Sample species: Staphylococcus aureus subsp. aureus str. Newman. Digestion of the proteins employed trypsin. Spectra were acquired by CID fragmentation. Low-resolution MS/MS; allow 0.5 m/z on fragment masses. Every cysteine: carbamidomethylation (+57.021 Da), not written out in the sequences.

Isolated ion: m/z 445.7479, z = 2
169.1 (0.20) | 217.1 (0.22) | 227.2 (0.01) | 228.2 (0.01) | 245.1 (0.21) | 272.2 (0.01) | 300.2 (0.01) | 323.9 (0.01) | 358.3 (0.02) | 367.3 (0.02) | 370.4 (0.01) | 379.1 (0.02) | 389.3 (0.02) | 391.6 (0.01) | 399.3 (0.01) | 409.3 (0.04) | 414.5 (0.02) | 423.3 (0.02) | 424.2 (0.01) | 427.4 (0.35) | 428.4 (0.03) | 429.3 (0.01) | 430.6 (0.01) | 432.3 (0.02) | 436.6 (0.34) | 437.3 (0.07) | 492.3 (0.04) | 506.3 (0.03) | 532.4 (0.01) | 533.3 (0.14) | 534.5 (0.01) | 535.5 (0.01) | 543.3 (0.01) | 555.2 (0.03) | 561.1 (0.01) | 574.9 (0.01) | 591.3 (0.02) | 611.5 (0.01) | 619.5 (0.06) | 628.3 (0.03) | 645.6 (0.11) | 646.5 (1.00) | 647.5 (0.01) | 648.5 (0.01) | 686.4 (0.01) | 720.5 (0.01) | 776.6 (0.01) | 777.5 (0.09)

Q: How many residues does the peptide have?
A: 7 residues in total.

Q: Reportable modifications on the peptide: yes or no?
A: Modified: yes (a heavy SILAC label on K7).

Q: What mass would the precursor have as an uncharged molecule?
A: It comes to 889.481 Da, via (m/z − 1.00728) × 2.

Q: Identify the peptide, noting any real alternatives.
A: LMLTNYK[Label:13C(6)15N(2)]
Certainty: 95%

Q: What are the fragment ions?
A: [(646.5, "y5+"), (436.6, "prec-H2O++"), (217.1, "a2+"), (245.1, "b2+"), (533.3, "y4+"), (777.5, "y6+"), (628.3, "y5-H2O+"), (358.3, "b3+"), (647.5, "y5+ M+1"), (534.5, "y4+ M+1")]

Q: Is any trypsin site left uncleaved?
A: No missed cleavages.